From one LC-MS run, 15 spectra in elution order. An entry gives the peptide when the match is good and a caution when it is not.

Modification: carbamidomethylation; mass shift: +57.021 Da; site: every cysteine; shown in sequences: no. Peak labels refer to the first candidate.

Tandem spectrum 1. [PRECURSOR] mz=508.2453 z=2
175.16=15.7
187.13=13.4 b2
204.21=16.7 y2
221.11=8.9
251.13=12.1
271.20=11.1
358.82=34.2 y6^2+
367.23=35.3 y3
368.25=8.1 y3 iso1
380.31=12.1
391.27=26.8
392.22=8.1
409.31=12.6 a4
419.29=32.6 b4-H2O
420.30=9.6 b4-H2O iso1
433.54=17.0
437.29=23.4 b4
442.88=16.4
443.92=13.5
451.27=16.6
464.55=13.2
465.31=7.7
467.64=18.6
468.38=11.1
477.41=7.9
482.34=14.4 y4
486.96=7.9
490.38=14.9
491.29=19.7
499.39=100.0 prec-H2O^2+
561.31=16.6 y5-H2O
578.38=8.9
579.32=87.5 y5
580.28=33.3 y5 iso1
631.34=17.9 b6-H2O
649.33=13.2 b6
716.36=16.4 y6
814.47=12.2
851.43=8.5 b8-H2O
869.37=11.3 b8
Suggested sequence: EGIHPN(deam)YGK
Match confidence: 99%
Elemental formula: C45H66N12O15; Error: -1.0 ppm; Bonds covered: 7 of 8

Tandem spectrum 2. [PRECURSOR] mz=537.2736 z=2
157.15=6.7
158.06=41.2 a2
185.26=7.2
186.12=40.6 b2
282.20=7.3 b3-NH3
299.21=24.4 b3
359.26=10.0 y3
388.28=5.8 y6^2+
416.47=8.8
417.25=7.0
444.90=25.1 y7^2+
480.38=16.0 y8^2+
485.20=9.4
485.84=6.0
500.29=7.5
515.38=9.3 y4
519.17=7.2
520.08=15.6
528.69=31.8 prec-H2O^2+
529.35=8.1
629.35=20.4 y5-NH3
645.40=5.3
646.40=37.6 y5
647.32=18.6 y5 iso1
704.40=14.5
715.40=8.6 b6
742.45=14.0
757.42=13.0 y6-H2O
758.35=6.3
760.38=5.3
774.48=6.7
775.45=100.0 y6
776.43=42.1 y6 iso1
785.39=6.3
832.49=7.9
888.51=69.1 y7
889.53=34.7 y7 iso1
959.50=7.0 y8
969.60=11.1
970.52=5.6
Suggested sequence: NAIEMRPN(deam)K
Match confidence: 95%
Elemental formula: C44H76N14O15S; Error: -0.8 ppm; Bonds covered: 6 of 8

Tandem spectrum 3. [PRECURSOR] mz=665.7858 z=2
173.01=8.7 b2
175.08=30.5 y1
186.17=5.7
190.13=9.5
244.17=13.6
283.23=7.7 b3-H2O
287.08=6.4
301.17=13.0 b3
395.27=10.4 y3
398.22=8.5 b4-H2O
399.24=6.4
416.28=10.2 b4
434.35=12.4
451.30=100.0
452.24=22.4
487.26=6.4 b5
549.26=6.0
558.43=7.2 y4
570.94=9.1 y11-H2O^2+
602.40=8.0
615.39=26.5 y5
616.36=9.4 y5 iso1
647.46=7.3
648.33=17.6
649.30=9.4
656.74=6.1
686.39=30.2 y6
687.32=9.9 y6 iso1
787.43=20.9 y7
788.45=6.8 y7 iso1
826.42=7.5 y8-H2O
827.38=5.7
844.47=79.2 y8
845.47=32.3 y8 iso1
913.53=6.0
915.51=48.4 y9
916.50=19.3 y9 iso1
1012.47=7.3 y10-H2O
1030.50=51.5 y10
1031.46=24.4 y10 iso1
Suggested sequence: N(deam)GQDAGTAGYGYR
Match confidence: 98%
Elemental formula: C55H79N17O22; Error: -1.1 ppm; Bonds covered: 10 of 12

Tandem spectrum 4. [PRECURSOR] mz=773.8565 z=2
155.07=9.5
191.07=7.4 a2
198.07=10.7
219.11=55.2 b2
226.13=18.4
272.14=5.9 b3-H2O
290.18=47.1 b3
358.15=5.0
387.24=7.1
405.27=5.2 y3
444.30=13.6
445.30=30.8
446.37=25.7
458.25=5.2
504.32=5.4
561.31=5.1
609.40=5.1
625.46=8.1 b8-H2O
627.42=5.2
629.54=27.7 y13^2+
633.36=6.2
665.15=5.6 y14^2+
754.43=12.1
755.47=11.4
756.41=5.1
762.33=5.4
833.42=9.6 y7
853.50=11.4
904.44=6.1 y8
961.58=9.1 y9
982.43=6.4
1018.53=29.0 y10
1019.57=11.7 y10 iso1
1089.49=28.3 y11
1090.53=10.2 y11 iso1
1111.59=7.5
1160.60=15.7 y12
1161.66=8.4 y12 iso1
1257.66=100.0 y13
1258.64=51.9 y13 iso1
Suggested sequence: M(ox)AAPAAGGAVEEAEEK
Match confidence: 99%
Elemental formula: C63H103N17O26S; Error: +0.2 ppm; Bonds covered: 9 of 15

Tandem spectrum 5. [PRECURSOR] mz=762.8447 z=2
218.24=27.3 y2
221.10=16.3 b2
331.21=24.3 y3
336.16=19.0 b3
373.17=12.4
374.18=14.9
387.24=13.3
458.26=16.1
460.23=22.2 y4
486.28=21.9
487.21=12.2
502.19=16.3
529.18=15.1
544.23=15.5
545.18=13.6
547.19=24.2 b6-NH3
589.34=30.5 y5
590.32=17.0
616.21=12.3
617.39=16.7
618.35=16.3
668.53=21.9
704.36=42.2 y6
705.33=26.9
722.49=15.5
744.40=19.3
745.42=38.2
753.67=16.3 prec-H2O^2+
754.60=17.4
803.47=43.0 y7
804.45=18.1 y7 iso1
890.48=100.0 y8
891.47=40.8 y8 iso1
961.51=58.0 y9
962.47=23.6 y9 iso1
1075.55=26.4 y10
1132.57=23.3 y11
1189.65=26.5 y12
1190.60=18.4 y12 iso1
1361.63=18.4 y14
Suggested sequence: YGN(deam)GGNASVDEELAK
Match confidence: 95%
Elemental formula: C63H97N17O27; Error: +0.6 ppm; Bonds covered: 13 of 14

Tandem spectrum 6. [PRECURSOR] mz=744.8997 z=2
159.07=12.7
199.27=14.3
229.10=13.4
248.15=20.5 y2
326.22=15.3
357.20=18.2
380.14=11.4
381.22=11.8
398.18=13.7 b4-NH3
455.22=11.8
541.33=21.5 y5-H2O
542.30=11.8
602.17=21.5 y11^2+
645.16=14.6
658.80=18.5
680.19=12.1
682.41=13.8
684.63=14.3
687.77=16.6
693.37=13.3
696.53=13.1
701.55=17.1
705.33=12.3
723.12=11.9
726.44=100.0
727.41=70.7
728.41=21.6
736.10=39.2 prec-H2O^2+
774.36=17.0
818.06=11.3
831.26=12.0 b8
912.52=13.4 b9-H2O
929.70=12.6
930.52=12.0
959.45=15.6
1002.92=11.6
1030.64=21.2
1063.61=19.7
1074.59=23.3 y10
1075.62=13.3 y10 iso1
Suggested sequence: N(deam)GNKSDVDVIVVTK
Match confidence: 35%
Lower-ranked matches: NGN(deam)KSDVDVIVVTK, probability 20%; another sequence or form, probability 45%

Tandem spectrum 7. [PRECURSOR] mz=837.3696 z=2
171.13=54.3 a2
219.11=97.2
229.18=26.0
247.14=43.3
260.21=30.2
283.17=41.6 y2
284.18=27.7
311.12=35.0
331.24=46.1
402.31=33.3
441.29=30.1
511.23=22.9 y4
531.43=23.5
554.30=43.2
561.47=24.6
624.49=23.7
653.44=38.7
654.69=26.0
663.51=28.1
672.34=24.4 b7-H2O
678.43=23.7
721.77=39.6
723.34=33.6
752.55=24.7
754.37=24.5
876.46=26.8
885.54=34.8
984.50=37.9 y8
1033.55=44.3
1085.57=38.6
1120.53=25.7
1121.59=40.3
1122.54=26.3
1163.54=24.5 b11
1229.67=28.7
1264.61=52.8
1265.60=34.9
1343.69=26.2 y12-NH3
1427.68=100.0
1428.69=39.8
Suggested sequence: VVDGDGFSKEEPMTY
Match confidence: 60%
Lower-ranked matches: another sequence or form, probability 40%

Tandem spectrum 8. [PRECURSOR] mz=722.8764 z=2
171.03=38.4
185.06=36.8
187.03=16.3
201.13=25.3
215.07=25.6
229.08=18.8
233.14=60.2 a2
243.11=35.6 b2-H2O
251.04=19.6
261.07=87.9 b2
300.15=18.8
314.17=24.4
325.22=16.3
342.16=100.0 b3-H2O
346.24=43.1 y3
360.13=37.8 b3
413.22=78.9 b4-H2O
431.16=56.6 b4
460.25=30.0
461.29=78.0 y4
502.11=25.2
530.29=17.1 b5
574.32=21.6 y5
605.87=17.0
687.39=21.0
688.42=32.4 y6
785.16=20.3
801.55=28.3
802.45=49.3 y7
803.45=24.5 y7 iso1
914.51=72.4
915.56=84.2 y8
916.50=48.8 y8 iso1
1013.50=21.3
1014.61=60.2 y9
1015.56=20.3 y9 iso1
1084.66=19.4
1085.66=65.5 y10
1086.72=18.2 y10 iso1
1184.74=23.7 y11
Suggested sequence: EMVAVLNNIN(deam)AQK
Match confidence: 90%
Elemental formula: C61H105N17O21S; Error: -0.6 ppm; Bonds covered: 9 of 12

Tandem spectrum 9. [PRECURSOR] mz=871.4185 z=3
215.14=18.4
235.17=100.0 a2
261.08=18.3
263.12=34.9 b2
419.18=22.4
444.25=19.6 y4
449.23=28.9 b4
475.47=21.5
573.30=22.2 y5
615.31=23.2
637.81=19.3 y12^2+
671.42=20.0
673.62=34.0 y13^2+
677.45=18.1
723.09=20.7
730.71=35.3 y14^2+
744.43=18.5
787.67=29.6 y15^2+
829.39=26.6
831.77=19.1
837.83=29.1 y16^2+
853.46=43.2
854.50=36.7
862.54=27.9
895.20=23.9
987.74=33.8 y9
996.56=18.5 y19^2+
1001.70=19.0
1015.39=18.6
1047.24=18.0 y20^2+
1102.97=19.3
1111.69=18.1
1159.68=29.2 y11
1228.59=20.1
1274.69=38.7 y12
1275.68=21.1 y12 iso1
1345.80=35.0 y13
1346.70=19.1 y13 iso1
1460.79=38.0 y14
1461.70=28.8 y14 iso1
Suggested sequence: DFEGATGM(ox)ITIDAN(deam)GDATKNEAIIK
Match confidence: 95%
Elemental formula: C110H178N28O43S; Error: +0.5 ppm; Bonds covered: 13 of 24

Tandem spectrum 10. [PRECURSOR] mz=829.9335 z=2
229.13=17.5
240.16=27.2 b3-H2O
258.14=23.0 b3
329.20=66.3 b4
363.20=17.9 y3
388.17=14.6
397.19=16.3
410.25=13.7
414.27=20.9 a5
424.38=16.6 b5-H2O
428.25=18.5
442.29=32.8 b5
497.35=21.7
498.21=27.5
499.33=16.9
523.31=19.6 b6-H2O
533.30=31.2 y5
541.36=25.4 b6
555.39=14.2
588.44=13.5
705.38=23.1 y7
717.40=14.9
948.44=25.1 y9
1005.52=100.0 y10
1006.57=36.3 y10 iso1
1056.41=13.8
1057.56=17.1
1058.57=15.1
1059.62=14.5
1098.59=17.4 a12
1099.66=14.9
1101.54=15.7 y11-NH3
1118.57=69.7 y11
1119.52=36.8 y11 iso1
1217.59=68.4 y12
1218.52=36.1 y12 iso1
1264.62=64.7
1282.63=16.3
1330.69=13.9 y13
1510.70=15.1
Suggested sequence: GSLAIVIGNEGN(deam)GISEK
Match confidence: 95%
Elemental formula: C70H119N19O27; Error: +0.1 ppm; Bonds covered: 9 of 16

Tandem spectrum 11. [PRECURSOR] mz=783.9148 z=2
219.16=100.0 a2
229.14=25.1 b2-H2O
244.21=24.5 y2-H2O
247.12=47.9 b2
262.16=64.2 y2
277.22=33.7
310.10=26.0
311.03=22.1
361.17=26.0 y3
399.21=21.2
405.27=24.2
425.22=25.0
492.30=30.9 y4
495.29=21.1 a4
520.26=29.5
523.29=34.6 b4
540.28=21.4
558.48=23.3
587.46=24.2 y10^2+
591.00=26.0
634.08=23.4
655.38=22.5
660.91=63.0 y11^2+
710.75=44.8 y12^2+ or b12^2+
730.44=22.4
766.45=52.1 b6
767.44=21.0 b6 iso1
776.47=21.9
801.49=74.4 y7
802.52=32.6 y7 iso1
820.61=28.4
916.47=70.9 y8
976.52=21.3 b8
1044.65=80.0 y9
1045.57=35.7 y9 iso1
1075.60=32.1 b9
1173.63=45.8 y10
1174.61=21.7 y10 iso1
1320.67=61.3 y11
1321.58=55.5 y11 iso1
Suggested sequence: FVFEKDPIVMVDK
Match confidence: 99%
Elemental formula: C74H115N15O20S; Error: -0.8 ppm; Bonds covered: 9 of 12

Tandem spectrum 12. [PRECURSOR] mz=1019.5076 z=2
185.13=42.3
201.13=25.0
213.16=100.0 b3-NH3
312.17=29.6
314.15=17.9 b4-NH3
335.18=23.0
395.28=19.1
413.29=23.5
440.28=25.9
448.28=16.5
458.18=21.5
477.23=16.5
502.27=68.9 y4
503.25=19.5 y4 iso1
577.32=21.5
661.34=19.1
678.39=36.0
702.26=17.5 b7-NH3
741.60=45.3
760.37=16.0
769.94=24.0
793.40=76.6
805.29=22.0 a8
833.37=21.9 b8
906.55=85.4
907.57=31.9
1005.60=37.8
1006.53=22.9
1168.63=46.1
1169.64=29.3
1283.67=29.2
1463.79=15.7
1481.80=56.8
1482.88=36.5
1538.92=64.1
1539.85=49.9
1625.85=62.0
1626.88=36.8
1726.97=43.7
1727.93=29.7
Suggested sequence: N(deam)GGTLQFNSQLYVIPEEK
Match confidence: 25%
Lower-ranked matches: another sequence or form, probability 75%

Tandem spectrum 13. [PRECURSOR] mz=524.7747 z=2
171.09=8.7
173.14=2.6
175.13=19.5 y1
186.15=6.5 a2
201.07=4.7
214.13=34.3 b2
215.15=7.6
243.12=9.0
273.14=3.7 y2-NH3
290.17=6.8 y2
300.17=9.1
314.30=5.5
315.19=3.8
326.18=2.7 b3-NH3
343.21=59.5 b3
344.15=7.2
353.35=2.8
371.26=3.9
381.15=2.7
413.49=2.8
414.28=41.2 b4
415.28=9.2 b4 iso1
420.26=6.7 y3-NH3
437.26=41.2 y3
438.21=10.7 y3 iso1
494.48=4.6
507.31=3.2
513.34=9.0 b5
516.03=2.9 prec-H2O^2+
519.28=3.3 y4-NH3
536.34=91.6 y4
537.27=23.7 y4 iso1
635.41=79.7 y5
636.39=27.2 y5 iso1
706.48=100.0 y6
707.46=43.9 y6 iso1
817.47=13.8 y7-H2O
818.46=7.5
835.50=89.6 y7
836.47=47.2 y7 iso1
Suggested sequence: (carb)-GIEAVVFDR
Match confidence: 85%
Lower-ranked matches: another sequence or form, probability 15%
Elemental formula: C46H73N13O15; Error: -0.1 ppm; Bonds covered: 7 of 8

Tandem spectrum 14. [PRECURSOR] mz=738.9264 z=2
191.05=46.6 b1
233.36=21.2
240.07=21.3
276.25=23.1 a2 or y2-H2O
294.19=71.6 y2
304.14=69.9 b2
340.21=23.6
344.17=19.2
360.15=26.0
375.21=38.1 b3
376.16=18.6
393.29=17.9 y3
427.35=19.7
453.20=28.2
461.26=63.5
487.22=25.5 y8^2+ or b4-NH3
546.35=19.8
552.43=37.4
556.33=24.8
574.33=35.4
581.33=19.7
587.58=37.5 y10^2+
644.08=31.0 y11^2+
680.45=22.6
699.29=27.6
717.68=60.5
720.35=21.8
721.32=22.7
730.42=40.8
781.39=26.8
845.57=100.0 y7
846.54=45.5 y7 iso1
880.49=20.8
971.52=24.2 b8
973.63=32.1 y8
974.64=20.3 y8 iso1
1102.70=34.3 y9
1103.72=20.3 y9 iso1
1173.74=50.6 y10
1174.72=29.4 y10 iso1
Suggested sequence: (carb)-FLAEKPELLVFK
Match confidence: 90%
Elemental formula: C72H113N15O18; Error: -0.4 ppm; Bonds covered: 8 of 11

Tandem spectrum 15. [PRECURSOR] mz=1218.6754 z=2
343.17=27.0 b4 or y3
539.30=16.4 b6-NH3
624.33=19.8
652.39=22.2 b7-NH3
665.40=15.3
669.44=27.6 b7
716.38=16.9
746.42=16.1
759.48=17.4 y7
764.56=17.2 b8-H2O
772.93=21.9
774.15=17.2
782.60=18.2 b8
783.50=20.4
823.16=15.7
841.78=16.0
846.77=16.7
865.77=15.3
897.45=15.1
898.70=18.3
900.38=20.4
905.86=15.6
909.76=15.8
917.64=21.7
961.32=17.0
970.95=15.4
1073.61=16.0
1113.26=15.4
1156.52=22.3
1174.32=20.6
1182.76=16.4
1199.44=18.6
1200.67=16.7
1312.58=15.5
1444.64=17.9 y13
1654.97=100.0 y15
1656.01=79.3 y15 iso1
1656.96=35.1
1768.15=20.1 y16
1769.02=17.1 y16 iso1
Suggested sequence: GTAIVNLLPLEEGEQIATMIPVK
Match confidence: 60%
Lower-ranked matches: another sequence or form, probability 40%

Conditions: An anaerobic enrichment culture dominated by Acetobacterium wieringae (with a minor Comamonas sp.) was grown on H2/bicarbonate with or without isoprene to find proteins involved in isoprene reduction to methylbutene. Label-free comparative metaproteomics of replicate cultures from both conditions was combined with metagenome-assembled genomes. The sample: organism: enrichment culture (Acetobacterium wieringae and Comamonas sp.); material: cells; medium: H2/bicarbonate minimal medium; treatment: isoprene; time: 10 days. Proteins were digested with trypsin. Acquired on Orbitrap Fusion Lumos with HCD. Expect fragment mass errors of up to 0.5 m/z.